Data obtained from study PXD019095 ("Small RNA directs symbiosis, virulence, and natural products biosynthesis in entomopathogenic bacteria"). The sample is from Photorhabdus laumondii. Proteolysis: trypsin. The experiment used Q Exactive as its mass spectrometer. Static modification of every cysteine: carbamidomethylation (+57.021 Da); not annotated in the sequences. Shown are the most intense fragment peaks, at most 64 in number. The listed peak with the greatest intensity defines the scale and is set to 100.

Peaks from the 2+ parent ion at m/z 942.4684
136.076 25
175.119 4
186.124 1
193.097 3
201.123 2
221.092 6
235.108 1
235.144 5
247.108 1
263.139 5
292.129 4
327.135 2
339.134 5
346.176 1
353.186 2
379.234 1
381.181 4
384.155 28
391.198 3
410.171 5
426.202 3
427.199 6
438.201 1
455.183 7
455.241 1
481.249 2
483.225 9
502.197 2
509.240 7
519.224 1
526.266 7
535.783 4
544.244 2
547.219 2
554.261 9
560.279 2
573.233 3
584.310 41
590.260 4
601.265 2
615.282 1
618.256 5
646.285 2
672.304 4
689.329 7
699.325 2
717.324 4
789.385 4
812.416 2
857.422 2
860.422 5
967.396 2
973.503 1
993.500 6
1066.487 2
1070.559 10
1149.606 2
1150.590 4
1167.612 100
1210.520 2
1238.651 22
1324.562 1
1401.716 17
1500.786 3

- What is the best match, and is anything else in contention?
  * GYYVYAPPIATQAQADR (0.99)

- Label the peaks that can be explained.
  136.076 (Imm-Y); 175.119 (y1); 193.097 (a2); 221.092 (b2); 235.108 (internal YA); 235.144 (internal YV-28); 263.139 (internal YV); 327.135 (internal YY); 379.234 (internal APPI); 384.155 (b3); 426.202 (internal YYV); 483.225 (b4); 535.783 (y10^2+); 560.279 (y5); 584.310 (y11^2+); 646.285 (b5); 689.329 (a6); 717.324 (b6); 789.385 (y7); 860.422 (y8); 973.503 (y9); 1070.559 (y10); 1149.606 (y11-18); 1150.590 (y11-17); 1167.612 (y11); 1238.651 (y12); 1401.716 (y13); 1500.786 (y14)